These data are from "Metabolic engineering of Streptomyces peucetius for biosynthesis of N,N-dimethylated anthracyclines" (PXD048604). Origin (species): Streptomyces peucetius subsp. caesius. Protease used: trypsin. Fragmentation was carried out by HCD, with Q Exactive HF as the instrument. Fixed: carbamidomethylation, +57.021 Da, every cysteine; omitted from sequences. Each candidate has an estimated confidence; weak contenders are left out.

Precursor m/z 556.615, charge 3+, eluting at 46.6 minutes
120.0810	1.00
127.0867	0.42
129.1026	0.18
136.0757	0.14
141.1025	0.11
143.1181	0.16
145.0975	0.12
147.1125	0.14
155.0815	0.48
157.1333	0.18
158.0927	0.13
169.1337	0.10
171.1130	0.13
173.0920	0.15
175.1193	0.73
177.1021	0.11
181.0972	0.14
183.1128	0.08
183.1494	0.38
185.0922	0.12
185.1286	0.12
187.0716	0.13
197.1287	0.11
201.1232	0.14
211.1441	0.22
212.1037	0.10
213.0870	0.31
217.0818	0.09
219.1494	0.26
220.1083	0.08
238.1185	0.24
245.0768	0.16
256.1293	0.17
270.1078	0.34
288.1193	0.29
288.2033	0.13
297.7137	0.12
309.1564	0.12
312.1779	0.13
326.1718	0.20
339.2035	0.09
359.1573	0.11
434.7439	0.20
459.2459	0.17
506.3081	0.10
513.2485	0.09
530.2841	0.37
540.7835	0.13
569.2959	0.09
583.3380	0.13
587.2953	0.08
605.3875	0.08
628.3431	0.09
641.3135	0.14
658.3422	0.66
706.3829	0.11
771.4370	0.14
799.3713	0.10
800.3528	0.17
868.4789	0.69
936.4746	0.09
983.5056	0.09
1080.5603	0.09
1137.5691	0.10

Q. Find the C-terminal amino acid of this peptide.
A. Arginine, written R.

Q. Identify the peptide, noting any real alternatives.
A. GPTAGFGPDPIQAFHR
Probability: 99%

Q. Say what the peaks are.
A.
mz,ion
120.08,imm F
127.09,a2
145.10,int TA-CO
155.08,b2
158.09,y1-NH3
173.09,int TA
175.12,y1
183.15,int PI-CO
185.09,int PD-CO
211.14,int PI
213.09,int PD
238.12,b3-H2O
256.13,b3
270.11,int GPD
309.16,b4-H2O
312.18,y2
326.17,int DPI
339.20,int PIQ
434.74,y7²⁺
459.25,y3
513.25,b6-H2O
530.28,y4
540.78,y9²⁺
569.30,y10²⁺
641.31,y5-NH3
658.34,y5
800.35,b9
868.48,y7
983.51,y8
1080.56,y9

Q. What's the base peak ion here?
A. m/z 120.0810 corresponds to imm F, i.e. the immonium ion of phenylalanine.